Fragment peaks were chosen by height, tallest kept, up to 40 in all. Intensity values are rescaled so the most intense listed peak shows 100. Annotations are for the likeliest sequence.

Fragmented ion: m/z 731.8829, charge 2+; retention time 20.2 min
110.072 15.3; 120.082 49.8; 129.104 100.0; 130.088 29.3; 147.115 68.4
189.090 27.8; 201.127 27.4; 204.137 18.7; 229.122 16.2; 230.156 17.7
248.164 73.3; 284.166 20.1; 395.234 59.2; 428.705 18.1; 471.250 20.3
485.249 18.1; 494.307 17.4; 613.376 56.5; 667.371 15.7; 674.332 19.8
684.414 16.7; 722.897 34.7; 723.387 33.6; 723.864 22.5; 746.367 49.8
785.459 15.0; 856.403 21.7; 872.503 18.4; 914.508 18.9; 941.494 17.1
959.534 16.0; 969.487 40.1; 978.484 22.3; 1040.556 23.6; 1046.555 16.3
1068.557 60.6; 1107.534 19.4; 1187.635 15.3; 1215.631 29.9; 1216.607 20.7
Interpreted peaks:
* 129.104 = y1-H2O
* 130.088 = y1-NH3
* 147.115 = y1
* 189.090 = b2
* 204.137 = y2
* 284.166 = b3-H2O
* 613.376 = y6
* 684.414 = y7
* 785.459 = y8
* 872.503 = y9
* 959.534 = y10
* 1046.555 = y11
Match: STLDSSSTAPAQLGK [very high, 99%]
Calculated mass: 1461.7311 Da; Precursor error: +13.8 ppm; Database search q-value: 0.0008; Measured neutral mass: 1461.751 Da; Termini: one end was not made by the enzyme

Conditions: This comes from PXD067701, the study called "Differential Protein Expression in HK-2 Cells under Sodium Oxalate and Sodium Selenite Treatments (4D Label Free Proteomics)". Sample origin: Homo sapiens. The sample: strain: HK-2; material: cells; treatment: sodium oxalate. Digestion enzyme: trypsin. Spectra were recorded on Q Exactive using HCD fragmentation.